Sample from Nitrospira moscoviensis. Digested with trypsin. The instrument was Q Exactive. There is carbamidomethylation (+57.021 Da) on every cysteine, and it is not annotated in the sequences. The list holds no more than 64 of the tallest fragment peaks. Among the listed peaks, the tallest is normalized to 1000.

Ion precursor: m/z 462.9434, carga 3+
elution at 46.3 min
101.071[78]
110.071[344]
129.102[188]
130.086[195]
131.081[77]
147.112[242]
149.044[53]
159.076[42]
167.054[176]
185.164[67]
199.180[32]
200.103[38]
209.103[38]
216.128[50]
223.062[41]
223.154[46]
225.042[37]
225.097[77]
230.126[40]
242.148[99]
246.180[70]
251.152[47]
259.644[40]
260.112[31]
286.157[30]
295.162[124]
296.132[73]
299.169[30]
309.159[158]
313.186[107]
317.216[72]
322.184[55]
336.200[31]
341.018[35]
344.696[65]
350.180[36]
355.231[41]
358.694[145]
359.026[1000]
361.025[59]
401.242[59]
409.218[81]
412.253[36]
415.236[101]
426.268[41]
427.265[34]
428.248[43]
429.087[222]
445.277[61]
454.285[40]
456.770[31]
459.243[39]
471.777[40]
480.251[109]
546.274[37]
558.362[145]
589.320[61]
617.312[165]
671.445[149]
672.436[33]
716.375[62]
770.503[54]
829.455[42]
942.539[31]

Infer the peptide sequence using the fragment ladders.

The precursor ion (m/z 462.9434, charge 3+) has a neutral mass of 1385.808 Da.

y ladder as read from the C-terminus, with water plus a proton (19.018) as the base:
y1 147.112: +128.094 = K
y2 246.180: +99.068 = V
y3 317.216: +71.036 = A
y4 445.277: +128.061 = Q
y5 558.362: +113.085 = L/I
y6 671.445: +113.083 = L/I
y7 770.503: +99.058 = V
Final y -> MH+: 616.31 = an unread stretch

b series, read from the N-terminus, starting from a proton (1.007):
b2 159.076: +158.069 = maybe A + S, or G + T; order not shown
b3 296.132: +137.056 = H
b4 409.218: +113.086 = L/I
b5 480.251: +71.033 = A
b6 617.312: +137.061 = H
b7 716.375: +99.063 = V
b8 829.455: +113.080 = L/I
b9 942.539: +113.084 = L/I

From these steps alone: (158.069 Da)HLAHVLLQAVK. L is written for L/I.

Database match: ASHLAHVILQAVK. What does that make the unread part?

- AS: calculated 158.069, observed 158.069
Its calculated mass is 1385.814 Da, and the precursor gives 1385.808.

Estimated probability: 99%
Interpreted peaks:
m/z 147.112: y1
m/z 246.180: y2
m/z 317.216: y3
m/z 445.277: y4
m/z 558.362: y5
m/z 671.445: y6
m/z 770.503: y7
m/z 454.285: y8++
m/z 159.076: b2
m/z 296.132: b3
m/z 409.218: b4
m/z 480.251: b5
m/z 617.312: b6
m/z 309.159: b6++
m/z 716.375: b7
m/z 358.694: b7++
m/z 829.455: b8
m/z 415.236: b8++
m/z 942.539: b9
m/z 471.777: b9++
m/z 129.102: y1-H2O
m/z 130.086: y1-NH3
m/z 427.265: y4-H2O
m/z 428.248: y4-NH3
m/z 131.081: a2
m/z 589.320: a6
m/z 200.103: int(QA)
m/z 209.103: int(AH)
m/z 225.097: int(SH)
m/z 242.148: int(LQ)
m/z 299.169: int(QAV)
m/z 313.186: int(LQA)
m/z 322.184: int(HLA)
m/z 355.231: int(ILQ)
m/z 412.253: int(LQAV)
m/z 426.268: int(ILQA)
m/z 459.243: int(HLAH)
m/z 101.071: immonium Q
m/z 110.071: immonium H